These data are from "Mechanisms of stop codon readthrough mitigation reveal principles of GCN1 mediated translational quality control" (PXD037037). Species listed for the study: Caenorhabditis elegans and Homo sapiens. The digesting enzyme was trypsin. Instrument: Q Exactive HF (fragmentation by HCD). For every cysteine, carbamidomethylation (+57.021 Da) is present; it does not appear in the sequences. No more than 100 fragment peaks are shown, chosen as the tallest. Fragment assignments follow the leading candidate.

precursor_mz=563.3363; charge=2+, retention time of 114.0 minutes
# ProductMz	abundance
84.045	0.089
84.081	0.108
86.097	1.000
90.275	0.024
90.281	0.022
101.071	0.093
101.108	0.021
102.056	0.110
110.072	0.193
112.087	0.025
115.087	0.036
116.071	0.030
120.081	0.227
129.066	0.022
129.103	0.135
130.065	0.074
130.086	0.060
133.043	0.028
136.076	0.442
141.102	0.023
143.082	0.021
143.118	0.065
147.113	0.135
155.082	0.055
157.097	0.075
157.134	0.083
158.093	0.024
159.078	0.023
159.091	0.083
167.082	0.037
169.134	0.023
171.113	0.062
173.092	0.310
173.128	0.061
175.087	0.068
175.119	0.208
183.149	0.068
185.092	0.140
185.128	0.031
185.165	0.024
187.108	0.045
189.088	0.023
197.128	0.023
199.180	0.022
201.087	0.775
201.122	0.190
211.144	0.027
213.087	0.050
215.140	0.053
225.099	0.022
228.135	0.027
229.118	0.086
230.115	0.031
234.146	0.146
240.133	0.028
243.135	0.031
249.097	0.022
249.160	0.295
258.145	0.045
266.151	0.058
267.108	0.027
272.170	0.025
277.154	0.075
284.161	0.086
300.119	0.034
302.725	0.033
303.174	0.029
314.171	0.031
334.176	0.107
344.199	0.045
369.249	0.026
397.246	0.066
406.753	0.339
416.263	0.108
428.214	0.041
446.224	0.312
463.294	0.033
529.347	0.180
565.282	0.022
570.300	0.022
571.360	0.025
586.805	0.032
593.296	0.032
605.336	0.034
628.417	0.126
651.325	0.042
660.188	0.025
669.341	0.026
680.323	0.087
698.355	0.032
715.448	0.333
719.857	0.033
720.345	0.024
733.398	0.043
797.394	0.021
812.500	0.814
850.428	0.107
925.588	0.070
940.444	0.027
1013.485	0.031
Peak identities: y1 +R 175.119, y3 +LQ 416.263, y4 +L 529.347, y5 +V 628.417, y6 +S 715.448, y7 +P 812.500, y7^2+ 406.753, y8 +L 925.588, y8^2+ 463.294, b2 +AE 201.087, b3 +L 314.171, y1-NH3 158.093, a2 173.092, PS-CO internal 157.097, PS-H2O internal 167.082, LP-CO internal 183.149, PS internal 185.092, SV internal 187.108, LP internal 211.144, EL-CO internal 215.140, EL internal 243.135, PSV-H2O internal 266.151, PSV internal 284.161, LPSV internal 397.246, Imm-E-H2O 84.045, Imm-L/I 86.097, Imm-Q 101.071, Imm-E 102.056, Imm-R-NH3 112.087
ID: AELPSVLLQR (0.99)
Modified residues: none; Calculated monoisotopic mass: 1124.6554 Da; Cleavages seen: 7 of 9; Precursor neutral mass: 1124.658 Da
Another precursor seems to contribute: LYGISFPDSK, 2+, precursor 563.79. Ions: y1 147.113, y2 234.146, b2 277.154, b3 334.176, y4 446.224, y5 593.296, y6 680.323, y8 850.428